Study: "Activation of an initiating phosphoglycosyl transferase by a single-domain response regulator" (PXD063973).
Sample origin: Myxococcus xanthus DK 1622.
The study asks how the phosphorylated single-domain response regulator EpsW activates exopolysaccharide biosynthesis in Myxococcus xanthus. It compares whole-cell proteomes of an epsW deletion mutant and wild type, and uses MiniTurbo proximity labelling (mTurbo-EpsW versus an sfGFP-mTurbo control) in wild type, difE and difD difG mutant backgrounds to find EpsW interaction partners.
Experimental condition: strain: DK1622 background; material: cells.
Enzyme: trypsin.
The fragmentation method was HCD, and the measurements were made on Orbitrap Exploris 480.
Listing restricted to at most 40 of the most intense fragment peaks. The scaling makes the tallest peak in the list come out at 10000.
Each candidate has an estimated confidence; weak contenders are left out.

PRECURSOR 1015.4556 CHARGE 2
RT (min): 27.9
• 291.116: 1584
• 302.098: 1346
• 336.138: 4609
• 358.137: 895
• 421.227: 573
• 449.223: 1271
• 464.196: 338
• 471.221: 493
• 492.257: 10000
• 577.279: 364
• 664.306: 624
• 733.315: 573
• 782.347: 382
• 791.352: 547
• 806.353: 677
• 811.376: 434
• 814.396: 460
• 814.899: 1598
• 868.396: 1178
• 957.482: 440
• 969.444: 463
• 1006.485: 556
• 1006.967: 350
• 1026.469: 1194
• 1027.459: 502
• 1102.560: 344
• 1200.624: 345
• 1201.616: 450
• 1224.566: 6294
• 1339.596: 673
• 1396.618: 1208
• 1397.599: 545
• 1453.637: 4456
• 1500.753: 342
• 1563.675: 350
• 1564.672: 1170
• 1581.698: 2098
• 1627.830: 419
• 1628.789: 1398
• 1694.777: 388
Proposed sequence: GFMIQGGDPTGTGFGDPGYR
Certainty: 99%
PTMs: none
Theoretical neutral mass: 2028.9000 Da
Intensity explained: 77%
Bonds covered: 12 of 19
Source protein: Peptidyl-prolyl cis-trans isomerase (MXAN_3763, Q1D5X8)
Location: 134-153
Organism: Myxococcus xanthus
Precursor neutral mass: 2028.897 Da
Specificity: one end was not made by the enzyme
Marked peaks:
- 492.257: y4+
- 664.306: y6+
- 811.376: y7+
- 868.396: y8+
- 969.444: y9+
- 1026.469: y10+
- 1224.566: y12+
- 1339.596: y13+
- 1396.618: y14+
- 1453.637: y15+
- 1581.698: y16+
- 791.352: y16++
- 1694.777: y17+
- 336.138: b3+
- 449.223: b4+
- 577.279: b5+
- 806.353: b8+
- 1563.675: y16-H2O+
- 1564.672: y16-NH3+
- 782.347: y16-H2O++
- 421.227: a4+
- 358.137: QGGD internal